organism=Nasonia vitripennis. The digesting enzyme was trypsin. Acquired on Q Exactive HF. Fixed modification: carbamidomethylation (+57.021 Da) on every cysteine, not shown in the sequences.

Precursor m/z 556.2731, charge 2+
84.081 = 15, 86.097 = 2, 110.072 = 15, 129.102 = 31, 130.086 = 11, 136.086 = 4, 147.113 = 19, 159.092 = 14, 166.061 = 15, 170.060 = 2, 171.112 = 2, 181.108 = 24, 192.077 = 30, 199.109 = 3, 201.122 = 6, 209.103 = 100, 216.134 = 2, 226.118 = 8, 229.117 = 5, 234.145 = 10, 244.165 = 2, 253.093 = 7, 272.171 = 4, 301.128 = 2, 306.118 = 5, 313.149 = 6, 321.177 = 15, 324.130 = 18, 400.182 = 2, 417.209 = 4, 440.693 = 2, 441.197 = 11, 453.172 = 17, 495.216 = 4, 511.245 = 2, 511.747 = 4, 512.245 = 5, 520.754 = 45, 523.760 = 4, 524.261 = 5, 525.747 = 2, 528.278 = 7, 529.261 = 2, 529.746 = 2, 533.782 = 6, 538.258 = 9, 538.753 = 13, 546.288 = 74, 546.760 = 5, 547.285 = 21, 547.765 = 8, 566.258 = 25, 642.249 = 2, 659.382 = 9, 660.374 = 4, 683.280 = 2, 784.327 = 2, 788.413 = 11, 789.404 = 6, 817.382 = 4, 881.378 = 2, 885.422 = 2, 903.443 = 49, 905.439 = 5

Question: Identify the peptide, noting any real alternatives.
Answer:
1. AHDEIPQSSK (99%)

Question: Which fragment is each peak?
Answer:
- 147.113: y1
- 234.145: y2
- 321.177: y3
- 546.288: y5
- 788.413: y7
- 903.443: y8
- 520.754: y9++
- 209.103: b2
- 324.130: b3
- 453.172: b4
- 566.258: b5
- 129.102: y1-H2O
- 130.086: y1-NH3
- 216.134: y2-H2O
- 528.278: y5-H2O
- 529.261: y5-NH3
- 511.747: y9-H2O++
- 512.245: y9-NH3++
- 306.118: b3-H2O
- 181.108: a2
- 538.258: a5
- 547.765: p-NH3++
- 226.118: internal PQ
- 253.093: internal HD
- 313.149: internal PQS
- 400.182: internal PQSS
- 84.081: K-NH3 immonium
- 86.097: L/I immonium
- 110.072: H immonium

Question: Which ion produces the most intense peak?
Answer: m/z 209.103 is identified as b2, representing the first 2 residues (AH), charge 1+.

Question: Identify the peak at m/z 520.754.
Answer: mz=520.754; ion=y9++; description=the last 9 residues (HDEIPQSSK), charge 2+